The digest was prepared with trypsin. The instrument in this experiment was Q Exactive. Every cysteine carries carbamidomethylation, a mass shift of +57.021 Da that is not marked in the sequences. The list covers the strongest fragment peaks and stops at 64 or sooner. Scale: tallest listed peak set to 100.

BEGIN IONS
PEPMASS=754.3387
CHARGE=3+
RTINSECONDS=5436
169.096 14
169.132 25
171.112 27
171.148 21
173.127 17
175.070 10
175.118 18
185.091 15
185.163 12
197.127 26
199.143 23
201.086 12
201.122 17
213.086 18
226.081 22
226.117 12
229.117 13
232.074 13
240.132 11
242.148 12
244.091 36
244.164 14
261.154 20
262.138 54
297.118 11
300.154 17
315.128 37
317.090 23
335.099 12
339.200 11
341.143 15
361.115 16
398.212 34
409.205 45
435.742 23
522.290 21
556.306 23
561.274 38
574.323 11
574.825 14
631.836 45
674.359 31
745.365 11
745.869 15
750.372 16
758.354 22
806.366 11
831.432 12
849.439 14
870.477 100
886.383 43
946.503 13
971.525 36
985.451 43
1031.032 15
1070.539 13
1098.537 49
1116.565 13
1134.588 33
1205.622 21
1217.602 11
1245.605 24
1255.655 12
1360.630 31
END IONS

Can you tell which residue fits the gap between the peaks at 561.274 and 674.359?
The observed gap, 113.085, agrees with the residue mass of leucine or isoleucine (L/I), 113.084.

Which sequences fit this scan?
SSCAEFMNEAYTPVIYHNK (prob. 99%)

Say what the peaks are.
261.154 (y2) | 398.212 (y3) | 561.274 (y4) | 674.359 (y5) | 870.477 (y7) | 435.742 (y7(2+)) | 971.525 (y8) | 1134.588 (y9) | 1205.622 (y10) | 175.070 (b2) | 335.099 (b3) | 317.090 (b3-18) | 297.118 (int. NEA-18) | 315.128 (int. NEA) | 361.115 (int. CAE)

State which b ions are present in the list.
b2 and b3.